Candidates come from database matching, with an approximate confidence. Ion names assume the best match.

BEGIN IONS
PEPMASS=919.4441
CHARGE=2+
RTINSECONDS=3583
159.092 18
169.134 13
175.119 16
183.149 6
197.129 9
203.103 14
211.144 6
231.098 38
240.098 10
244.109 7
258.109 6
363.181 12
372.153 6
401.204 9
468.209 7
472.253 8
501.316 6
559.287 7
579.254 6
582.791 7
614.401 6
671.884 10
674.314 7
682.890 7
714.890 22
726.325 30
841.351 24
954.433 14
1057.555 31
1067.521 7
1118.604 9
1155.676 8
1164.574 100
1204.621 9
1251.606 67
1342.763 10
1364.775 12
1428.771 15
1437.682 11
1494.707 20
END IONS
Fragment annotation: 175.119 = y1 +R; 363.181 = y3 +GM; 579.254 = y5 +SE; 726.325 = y6 +F; 841.351 = y7 +D; 954.433 = y8 +I; 1067.521 = y9 +L; 1164.574 = y10 +P; 582.791 = y10^2; 1251.606 = y11 +S; 1437.682 = y12 +W; 1494.707 = y13 +G; 231.098 = b2 +TE; 401.204 = b4 +LG; 674.314 = b6 +WS; 203.103 = a2; 183.149 = int. PL-CO; 211.144 = int. PL; 244.109 = int. GW; 159.092 = immonium W
Suggested sequence: TELGWSPLIDFSEGMR 99%
PTMs: none; Elemental formula: C82H124N20O26S; Precursor error: +1.1 ppm; Intensity explained: 67%; Bond coverage: 12 of 15; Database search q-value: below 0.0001

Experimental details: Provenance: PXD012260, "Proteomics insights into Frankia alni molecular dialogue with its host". Source organism: Frankia alni ACN14a. Experimental condition: strain: ACN14a. Protease: trypsin. MS used: Q Exactive.